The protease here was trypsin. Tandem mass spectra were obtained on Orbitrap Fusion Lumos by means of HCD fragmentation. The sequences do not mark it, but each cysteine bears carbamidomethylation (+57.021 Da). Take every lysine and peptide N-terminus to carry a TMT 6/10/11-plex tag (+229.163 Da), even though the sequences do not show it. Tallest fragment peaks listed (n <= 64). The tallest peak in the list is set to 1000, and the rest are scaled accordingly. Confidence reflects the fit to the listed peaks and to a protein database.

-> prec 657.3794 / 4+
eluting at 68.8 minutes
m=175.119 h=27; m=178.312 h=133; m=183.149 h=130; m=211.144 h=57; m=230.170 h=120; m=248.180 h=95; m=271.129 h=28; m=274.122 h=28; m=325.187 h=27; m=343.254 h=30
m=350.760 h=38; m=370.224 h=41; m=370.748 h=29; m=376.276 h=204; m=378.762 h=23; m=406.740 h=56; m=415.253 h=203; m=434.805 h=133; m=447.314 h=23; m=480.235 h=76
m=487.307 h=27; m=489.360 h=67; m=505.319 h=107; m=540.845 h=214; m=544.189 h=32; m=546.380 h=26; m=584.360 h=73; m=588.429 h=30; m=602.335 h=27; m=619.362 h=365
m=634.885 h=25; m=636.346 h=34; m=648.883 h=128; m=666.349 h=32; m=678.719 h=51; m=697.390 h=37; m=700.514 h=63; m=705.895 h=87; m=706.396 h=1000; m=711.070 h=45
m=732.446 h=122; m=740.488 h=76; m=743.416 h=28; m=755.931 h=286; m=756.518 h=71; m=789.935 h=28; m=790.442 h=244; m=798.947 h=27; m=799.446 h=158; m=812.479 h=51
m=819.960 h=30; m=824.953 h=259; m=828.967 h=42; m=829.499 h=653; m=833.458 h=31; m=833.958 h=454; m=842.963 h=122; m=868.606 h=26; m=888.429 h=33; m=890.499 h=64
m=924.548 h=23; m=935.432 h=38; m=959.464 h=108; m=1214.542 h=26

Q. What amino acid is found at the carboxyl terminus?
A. Lysine, i.e. K.

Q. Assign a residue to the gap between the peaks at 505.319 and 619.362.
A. A difference of 114.043 is observed; it matches asparagine (N), residue mass 114.043.

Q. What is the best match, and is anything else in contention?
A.
- IKPAPDSEDVSSLPLNEK	secure, 99%

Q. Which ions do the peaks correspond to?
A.
mz,ion
706.396,b9^2
829.499,y5
833.958,b12-18^2
619.362,y3
755.931,b10^2
790.442,b11-18^2
540.845,b6^2
376.276,y1
415.253,y5^2
799.446,b11^2
434.805,b4^2
183.149,internal LP-28
648.883,b8^2
732.446,y4
842.963,b12^2
230.170,intact tag
505.319,y2
584.360,b7^2
890.499,b13-18^2
700.514,b2
211.144,internal LP
406.740,y5-17^2
812.479,y5-17
350.760,b2^2
697.390,b9-18^2
544.189,internal PDSED
343.254,b1
487.307,y2-18
602.335,y3-17
325.187,internal PLN
868.606,b4

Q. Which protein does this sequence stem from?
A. (thale cress) hypothetical protein (AT9943_LOCUS23186, A0A7G2FN03), residues 949 to 966 (other genes whose proteins hold it: 5).

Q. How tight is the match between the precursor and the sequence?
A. The calculated value is m/z 657.3781, and the resulting error is +1.9 ppm.